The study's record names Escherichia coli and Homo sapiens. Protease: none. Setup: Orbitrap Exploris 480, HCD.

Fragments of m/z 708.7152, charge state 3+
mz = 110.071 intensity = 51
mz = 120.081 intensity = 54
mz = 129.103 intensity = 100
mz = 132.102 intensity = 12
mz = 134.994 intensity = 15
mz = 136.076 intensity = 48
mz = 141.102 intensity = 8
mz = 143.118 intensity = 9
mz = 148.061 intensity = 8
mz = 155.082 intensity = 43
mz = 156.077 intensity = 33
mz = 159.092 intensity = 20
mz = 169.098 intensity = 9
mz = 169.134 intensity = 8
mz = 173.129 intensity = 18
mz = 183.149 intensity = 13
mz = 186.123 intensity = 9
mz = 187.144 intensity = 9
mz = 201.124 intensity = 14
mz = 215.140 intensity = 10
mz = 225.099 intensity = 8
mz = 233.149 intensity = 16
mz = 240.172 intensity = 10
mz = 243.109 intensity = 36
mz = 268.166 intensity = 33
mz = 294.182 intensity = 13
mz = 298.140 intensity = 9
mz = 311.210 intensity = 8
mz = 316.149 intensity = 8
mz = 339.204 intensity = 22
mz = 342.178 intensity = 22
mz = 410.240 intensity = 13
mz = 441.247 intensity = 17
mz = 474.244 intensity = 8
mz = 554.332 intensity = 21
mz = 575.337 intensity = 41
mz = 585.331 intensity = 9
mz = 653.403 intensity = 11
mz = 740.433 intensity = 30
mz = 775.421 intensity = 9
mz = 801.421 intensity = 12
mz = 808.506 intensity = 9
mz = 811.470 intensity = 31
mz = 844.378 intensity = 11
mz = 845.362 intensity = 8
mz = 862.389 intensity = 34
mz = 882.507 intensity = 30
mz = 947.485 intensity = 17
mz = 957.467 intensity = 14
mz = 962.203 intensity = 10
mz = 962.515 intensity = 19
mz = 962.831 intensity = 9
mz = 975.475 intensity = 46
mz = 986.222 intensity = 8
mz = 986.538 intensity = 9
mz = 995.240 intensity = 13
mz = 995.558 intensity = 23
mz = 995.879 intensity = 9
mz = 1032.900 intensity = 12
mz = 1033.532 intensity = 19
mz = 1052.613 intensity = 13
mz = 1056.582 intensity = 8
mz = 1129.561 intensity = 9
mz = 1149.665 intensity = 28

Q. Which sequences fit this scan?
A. SSKVNSDSGIPGLAASVLVVSH 99%

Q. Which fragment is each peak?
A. 156.077 = y1 | 243.109 = y2 | 342.178 = y3 | 441.247 = y4 | 554.332 = y5 | 653.403 = y6 | 740.433 = y7 | 811.470 = y8 | 882.507 = y9 | 1052.613 = y11 | 1149.665 = y12 | 575.337 = y12(2+) | 862.389 = b9 | 975.475 = b10 | 1129.561 = b12 | 225.099 = y2-18 | 844.378 = b9-18 | 845.362 = b9-17 | 957.467 = b10-18 | 947.485 = a10 | 268.166 = int(GIP) | 339.204 = int(PGLA) | 410.240 = int(PGLAA) | 110.071 = Imm-H